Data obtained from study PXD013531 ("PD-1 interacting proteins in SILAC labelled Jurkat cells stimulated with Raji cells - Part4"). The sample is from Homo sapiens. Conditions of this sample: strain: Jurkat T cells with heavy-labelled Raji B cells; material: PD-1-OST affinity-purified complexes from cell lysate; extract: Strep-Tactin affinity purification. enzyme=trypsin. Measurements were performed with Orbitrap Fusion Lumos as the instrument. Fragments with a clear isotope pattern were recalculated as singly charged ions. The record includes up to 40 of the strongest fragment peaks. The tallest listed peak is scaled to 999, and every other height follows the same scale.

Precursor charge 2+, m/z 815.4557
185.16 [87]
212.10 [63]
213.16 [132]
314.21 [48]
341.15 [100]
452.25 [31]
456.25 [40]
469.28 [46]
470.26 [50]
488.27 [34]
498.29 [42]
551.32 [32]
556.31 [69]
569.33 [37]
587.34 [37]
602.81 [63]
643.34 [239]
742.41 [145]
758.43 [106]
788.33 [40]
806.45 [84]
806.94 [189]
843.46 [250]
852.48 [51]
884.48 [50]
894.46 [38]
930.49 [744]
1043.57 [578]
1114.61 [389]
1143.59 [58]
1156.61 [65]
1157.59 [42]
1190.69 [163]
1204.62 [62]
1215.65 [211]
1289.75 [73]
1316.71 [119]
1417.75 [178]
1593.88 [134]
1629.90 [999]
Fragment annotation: precursor+ 1629.90 | y9+ 930.49 | y10+ 1043.57 | y11+ 1114.61 | y8+ 843.46 | y6+ 643.34 | y12+ 1215.65 | precursor-NH3++ 806.94 | y14+ 1417.75 | y7+ 742.41 | b2+ 213.16 | y13+ 1316.71 | a2+ 185.16 | precursor-H2O++ 806.45 | y5+ 556.31 | b3+ 314.21 | y4+ 469.28 | b5-H2O+ 498.29 | b6-H2O+ 569.33 | b6+ 587.34 | y4-NH3+ 452.25
Call: VLTTTALSTVSSGVQR(+10.01), 0.99
Modifications: a heavy SILAC label on R16
Molecular formula: C62[13C]6H122N16[15N]4O25
Mass error: -0.3 ppm
Intensity explained: 79%
Backbone bonds with an ion: 11 of 15
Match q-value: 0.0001
Protein's organism: Homo sapiens